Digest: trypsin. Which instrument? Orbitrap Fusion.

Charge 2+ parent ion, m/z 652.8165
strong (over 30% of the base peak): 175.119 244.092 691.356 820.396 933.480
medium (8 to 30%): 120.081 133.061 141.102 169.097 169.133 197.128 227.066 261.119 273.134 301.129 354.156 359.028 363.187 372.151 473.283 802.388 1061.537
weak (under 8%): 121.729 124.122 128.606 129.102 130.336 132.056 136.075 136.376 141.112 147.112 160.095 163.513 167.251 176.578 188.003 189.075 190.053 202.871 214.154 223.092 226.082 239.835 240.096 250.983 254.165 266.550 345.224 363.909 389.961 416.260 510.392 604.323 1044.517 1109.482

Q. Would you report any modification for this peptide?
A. No, none to report.

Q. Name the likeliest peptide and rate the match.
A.
1. DQQIESMGAVAR - 0.99

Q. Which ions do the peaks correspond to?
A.
  175.119 y1 +R
  345.224 y3 +VA
  416.260 y4 +A
  473.283 y5 +G
  604.323 y6 +M
  691.356 y7 +S
  820.396 y8 +E
  933.480 y9 +I
  1061.537 y10 +Q
  244.092 b2 +DQ
  372.151 b3 +Q
  802.388 y8-H2O
  1044.517 y10-NH3
  226.082 b2-H2O
  227.066 b2-NH3

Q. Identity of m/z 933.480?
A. m/z 933.480 is y9: the last 9 residues (IESMGAVAR), charge 1+.